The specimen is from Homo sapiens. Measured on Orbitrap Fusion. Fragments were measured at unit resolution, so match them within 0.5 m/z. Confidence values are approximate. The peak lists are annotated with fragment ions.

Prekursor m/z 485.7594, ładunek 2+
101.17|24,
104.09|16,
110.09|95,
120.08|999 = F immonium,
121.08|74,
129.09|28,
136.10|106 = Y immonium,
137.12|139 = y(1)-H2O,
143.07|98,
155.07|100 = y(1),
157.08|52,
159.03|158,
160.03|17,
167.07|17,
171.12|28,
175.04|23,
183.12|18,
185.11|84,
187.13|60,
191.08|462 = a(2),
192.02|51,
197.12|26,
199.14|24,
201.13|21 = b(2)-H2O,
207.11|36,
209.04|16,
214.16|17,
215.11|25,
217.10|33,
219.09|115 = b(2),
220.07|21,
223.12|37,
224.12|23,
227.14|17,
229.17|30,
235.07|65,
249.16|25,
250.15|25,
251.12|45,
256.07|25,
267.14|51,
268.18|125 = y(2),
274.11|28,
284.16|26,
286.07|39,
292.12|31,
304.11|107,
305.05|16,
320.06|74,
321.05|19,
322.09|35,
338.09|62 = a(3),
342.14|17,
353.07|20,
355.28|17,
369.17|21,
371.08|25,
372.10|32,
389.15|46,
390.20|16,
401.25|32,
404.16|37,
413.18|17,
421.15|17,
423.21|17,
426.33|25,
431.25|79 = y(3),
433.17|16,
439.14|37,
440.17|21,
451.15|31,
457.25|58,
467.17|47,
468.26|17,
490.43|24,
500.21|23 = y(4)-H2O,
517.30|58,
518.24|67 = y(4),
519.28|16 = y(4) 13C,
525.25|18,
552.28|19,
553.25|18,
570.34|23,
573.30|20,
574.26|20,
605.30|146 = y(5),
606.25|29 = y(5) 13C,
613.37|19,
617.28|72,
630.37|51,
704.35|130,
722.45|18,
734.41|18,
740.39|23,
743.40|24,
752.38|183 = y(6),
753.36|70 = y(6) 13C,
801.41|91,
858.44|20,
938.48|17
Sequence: AFFSSYLK(+8) (very high, 99%)
Elemental formula: C42[13C]6H67N7[15N]2O12
Monoisotopic mass: 969.5051 Da
Mass error: -0.9 ppm
From protein: Sulfhydryl oxidase 2 (QSOX2, Q6ZRP7)
Observed mass: 969.504 Da